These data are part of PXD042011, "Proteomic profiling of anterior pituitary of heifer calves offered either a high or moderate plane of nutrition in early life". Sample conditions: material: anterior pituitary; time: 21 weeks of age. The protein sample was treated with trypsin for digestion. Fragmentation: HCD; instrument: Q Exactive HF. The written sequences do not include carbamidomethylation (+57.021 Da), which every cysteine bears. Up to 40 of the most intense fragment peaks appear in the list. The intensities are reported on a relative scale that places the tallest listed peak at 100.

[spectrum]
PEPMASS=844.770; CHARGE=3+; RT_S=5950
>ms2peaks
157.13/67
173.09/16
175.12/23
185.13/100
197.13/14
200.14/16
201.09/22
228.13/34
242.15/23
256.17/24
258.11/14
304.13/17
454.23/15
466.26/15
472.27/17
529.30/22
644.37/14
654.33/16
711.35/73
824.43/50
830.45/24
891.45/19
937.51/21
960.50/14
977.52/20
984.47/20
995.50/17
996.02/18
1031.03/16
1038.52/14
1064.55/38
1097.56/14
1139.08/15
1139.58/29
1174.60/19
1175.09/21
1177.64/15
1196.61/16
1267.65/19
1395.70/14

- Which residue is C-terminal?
  K, lysine.

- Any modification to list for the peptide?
  The answer is no.

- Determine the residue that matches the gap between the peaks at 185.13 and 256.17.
  The observed gap, 71.04, agrees with the residue mass of alanine (A), 71.04.

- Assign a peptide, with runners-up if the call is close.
  1) LAASEAATAITHQAMQILGGMGYVK, 0.99

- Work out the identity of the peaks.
  157.13 a2
173.09 AT internal
185.13 b2
201.09 EA internal
228.13 LGG internal
242.15 QI internal
256.17 b3
454.23 b5-H2O
466.26 y4
654.33 y6
711.35 y7
824.43 y8
937.51 y9
995.50 y19++
1031.03 y20++
1139.08 y22++
1139.58 y22++ isotope
1174.60 y23++
1196.61 y11
1267.65 y12
1395.70 y13

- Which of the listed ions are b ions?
  b2 and b3.